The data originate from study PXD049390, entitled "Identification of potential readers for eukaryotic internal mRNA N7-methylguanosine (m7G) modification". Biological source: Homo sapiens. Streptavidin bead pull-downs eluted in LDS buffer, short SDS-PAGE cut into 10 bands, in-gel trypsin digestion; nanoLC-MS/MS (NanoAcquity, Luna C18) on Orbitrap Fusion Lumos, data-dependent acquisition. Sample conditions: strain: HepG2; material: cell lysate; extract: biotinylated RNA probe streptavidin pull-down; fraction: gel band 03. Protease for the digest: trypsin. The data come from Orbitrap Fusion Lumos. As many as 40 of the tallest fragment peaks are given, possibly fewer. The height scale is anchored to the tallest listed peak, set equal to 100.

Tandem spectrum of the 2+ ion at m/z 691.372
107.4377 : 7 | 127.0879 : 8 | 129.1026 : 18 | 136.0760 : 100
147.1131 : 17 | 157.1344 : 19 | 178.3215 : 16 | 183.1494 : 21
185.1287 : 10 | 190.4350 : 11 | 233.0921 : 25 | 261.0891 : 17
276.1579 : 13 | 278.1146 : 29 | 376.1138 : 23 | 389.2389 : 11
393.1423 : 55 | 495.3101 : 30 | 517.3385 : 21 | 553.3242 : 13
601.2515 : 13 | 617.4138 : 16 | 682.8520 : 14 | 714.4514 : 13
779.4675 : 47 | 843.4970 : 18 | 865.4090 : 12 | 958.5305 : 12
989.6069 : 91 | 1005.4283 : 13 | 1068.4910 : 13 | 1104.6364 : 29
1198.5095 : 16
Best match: YNDPIYVKLEK
Conf.: secure
Calculated mass: 1380.7289 Da
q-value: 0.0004
Neutral mass: 1380.729 Da
Marked peaks:
- imm. Y, 136.0760
- y8, 989.6069
- b3, 393.1423
- y6, 779.4675
- y8 2+, 495.3101
- y9, 1104.6364
- b2, 278.1146
- b3-NH3, 376.1138
- y4, 517.3385
- y1-H2O, 129.1026
- b2-NH3, 261.0891
- y1, 147.1131
- parent-NH3 2+, 682.8520
- y2, 276.1579
- b7, 865.4090
- y3, 389.2389